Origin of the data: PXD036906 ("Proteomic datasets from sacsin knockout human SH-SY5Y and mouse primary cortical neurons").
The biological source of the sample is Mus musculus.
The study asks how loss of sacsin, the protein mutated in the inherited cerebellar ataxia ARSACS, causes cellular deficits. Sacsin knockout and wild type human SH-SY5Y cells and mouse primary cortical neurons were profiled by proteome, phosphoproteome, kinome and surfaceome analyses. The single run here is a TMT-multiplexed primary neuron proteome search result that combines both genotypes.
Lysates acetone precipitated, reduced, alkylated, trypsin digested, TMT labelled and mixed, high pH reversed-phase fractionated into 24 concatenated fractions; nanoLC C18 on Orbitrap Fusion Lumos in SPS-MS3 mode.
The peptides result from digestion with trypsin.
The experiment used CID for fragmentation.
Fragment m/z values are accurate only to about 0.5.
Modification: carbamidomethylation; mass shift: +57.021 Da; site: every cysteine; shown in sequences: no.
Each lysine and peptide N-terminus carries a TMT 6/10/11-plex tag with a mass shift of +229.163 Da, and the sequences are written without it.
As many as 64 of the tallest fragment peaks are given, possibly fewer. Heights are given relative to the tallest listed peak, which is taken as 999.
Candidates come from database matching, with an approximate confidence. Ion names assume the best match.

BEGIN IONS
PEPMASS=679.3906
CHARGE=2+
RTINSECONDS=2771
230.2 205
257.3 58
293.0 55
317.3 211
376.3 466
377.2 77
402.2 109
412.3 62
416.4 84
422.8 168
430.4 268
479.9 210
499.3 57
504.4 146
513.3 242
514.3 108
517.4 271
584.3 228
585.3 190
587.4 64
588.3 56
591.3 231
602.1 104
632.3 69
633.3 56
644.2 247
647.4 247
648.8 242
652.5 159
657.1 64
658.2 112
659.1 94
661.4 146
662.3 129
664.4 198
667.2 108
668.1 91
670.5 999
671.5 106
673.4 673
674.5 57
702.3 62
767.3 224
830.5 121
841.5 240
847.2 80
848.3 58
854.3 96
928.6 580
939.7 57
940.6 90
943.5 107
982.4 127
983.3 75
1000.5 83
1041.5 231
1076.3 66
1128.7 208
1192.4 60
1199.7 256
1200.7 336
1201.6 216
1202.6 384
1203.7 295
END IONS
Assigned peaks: 376.3 [y1], 504.4 [y2], 591.3 [y3], 841.5 [y5], 928.6 [y6], 1041.5 [y7], 317.3 [b1], 430.4 [b2], 517.4 [b3], 767.3 [b5], 982.4 [b7], 661.4 [y4-17], 412.3 [b2-18], 499.3 [b3-18], 402.2 [a2], 670.5 [p-18(2+)], 377.2 [y1 iso1], 983.3 [b7 iso1]
Assignment: SISYSSQK (prob. 98%)
PTMs: only the fixed ones | Formula: C54[13C]8H102N12[15N]2O19 | Precursor mass error: +0.9 ppm | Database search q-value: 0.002 | Precursor neutral mass: 1356.767 Da